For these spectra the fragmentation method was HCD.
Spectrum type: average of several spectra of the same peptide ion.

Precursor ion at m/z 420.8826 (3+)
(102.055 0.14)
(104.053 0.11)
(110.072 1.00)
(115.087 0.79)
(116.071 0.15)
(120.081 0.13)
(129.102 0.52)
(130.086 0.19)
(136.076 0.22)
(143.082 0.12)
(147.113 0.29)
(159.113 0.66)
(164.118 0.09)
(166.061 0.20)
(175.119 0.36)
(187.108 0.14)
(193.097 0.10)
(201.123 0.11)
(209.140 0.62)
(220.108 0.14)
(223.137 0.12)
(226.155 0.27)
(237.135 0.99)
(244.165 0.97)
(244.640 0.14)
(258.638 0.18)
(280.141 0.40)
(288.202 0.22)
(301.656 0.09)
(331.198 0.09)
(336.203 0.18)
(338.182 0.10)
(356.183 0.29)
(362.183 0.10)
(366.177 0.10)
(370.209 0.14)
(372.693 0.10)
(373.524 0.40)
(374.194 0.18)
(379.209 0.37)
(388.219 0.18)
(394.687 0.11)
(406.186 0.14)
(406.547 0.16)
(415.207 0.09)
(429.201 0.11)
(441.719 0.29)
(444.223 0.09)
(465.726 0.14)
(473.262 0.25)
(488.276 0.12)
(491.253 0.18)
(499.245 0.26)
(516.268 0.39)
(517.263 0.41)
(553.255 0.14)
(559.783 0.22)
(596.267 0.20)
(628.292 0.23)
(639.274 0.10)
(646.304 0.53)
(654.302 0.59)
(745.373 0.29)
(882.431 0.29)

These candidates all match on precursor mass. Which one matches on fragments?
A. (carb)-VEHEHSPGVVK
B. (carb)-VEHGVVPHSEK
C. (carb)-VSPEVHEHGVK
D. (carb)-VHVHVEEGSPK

Answer: D

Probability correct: 99%
Assignments: imm(H) (110.072) | int(HV) (237.135) | y(2) (244.165) | a(1) (115.087) | int(HV-CO) (209.140) | y(6) (646.304) | y(1)-H2O (129.102) | y(5) (517.263) | y(10)³⁺ (373.524) | b(2) (280.141) | b(4) (516.268) | b(3) (379.209) | y(8) (882.431) | y(1) (147.113) | y(8)²⁺ (441.719) | y(7) (745.373) | y(2)-H2O (226.155) | int(HVHV) (473.262) | y(6)-H2O (628.292) | y(10)²⁺ (559.783) | y(1)-NH3 (130.086) | int(HVH) (374.194) | y(9)²⁺ (491.253) | int(VHV) (336.203) | y(4) (388.219) | b(4)²⁺ (258.638) | y(4)-H2O (370.209) | imm(E) (102.055) | b(8)²⁺ (465.726) | b(1) (143.082) | a(4) (488.276) | b(6)²⁺ (372.693) | int(HVE) (366.177) | y(3) (331.198) | prec-NH3³⁺ (415.207)